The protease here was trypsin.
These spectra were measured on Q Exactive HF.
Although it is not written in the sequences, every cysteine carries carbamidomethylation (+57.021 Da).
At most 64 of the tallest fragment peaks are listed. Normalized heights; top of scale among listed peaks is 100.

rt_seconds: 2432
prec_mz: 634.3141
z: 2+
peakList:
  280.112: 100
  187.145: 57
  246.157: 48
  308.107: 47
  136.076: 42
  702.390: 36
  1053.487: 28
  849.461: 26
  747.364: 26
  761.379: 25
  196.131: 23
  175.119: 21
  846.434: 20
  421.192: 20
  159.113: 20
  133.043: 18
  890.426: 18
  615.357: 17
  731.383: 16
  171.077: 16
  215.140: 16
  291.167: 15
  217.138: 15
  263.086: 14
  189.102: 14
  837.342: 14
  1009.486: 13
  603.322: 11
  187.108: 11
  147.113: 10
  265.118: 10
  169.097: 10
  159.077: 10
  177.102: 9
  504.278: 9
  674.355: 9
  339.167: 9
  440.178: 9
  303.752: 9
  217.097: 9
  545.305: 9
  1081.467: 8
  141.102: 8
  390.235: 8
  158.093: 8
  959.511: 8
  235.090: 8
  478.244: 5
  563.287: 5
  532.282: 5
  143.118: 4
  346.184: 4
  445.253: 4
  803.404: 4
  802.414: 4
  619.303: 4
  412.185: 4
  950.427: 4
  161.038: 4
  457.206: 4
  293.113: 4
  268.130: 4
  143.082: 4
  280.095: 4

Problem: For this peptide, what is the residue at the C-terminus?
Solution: Arginine, R.

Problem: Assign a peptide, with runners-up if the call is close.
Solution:
1. TLYESELADAR [99%]

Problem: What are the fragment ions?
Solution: Imm-Y 136.076, y1-NH3 158.093, y1 175.119, a2 187.145, b2 215.140, y2 246.157, y5 545.305, y7 761.379, y8 890.426, y9 1053.487
Looks chimeric with: TGTCFSGLVNGR (2+), giving b2 159.077, y3 346.184, y4 445.253, y6 615.357, y7 702.390, y8 849.461, y9 1009.486